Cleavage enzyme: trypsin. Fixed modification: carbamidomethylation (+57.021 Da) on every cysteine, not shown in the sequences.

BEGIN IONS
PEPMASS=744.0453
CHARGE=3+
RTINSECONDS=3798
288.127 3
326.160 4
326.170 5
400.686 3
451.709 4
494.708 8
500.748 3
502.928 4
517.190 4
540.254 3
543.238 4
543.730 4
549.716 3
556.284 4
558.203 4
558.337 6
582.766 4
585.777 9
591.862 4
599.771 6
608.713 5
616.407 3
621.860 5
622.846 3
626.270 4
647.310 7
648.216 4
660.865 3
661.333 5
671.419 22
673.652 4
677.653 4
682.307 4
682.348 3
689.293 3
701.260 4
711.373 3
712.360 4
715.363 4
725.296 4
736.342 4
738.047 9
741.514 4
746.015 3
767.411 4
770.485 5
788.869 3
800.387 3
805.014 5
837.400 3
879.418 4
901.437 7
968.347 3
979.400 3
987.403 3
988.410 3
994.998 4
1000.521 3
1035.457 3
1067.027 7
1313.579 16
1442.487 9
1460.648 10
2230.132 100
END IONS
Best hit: VSGEDQKEDPLDFVLWKPK
Confidence: 90%
Chemical formula: C102H156N24O32
Theoretical neutral mass: 2229.1317 Da
Backbone bonds with an ion: 7 of 18
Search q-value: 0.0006
Ions assigned:
326.170 DPL internal
494.708 b(9)²⁺
543.238 b(10)²⁺
558.337 y(4)
599.771 b(11)²⁺
621.860 y(10)²⁺
671.419 y(5)
738.047 precursor-H2O³⁺
770.485 y(6)
988.410 b(9)
1313.579 b(12)
1460.648 b(13)
2230.132 precursor